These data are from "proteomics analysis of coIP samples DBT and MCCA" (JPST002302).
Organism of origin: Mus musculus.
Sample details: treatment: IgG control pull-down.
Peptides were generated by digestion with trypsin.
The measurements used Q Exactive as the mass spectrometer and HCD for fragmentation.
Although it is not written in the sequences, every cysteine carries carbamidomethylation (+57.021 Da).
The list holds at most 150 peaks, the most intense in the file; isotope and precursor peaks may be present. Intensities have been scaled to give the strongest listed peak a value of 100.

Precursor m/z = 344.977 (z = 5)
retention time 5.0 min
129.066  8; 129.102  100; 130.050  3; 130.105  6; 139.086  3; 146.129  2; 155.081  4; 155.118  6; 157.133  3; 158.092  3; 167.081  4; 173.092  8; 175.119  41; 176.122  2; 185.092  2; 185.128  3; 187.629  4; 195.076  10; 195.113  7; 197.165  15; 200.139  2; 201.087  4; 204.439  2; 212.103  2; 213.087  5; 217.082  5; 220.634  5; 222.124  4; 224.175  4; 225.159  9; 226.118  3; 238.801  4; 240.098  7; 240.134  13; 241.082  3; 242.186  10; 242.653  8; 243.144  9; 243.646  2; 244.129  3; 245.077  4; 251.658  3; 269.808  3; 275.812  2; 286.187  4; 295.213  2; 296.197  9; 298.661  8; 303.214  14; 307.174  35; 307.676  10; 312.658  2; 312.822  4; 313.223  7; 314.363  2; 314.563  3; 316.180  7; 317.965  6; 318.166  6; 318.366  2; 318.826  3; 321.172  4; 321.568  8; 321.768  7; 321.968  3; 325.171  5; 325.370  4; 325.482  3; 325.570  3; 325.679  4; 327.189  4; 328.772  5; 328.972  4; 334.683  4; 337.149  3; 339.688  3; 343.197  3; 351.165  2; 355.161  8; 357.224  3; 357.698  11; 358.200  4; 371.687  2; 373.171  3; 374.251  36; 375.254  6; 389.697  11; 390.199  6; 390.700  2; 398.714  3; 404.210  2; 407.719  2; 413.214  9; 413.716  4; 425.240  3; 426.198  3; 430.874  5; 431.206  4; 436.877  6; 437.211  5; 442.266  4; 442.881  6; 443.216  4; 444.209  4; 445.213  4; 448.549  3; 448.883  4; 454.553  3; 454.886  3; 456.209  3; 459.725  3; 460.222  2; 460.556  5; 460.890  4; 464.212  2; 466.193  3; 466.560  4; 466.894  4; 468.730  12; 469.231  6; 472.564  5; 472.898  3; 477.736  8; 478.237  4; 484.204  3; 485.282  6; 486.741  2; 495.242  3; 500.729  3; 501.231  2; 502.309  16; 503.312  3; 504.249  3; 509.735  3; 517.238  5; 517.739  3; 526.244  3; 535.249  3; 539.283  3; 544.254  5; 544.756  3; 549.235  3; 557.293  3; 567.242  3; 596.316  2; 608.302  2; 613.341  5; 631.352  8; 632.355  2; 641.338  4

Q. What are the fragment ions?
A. y1 at 175.119, y2 at 303.214, y3 at 374.251, y3²⁺ at 187.629, y4 at 502.309, y4²⁺ at 251.658, y5 at 631.352, y5²⁺ at 316.180, y6²⁺ at 389.697, b2 at 242.186, b3 at 313.223, b4 at 442.266, b6²⁺ at 343.197, b7²⁺ at 407.719, y1-NH3 at 158.092, y2-NH3 at 286.187, y3-NH3 at 357.224, y4-NH3 at 485.282, y4-NH3²⁺ at 243.144, y5-H2O at 613.341, y5-H2O²⁺ at 307.174, y6-CH4SO²⁺ at 357.698, y8-H2O²⁺ at 509.735, y9-H2O²⁺ at 567.242, b2-H2O at 224.175, b2-NH3 at 225.159, b3-H2O at 295.213, b3-NH3 at 296.197, b4-NH3 at 425.240, b6-NH3²⁺ at 334.683, b7-H2O²⁺ at 398.714, int(EKD-H2O) at 355.161, int(EKD) at 373.171, int(AEKD) at 444.209, y1 iso1 at 176.122, y4-NH3²⁺ iso1 at 243.646, y5-H2O²⁺ iso1 at 307.676, y6-CH4SO²⁺ iso1 at 358.200, y3 iso1 at 375.254, y6²⁺ iso1 at 390.199, y6²⁺ iso2 at 390.700, y4 iso1 at 503.312, y5 iso1 at 632.355

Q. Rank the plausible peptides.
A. KLAEKDEEM(+15.99)EQAKR (confident)

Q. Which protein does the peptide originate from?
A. Myosin-6 (Myh6, Q02566), residues 1577 to 1590 (not unique: other genes encoding it, 1).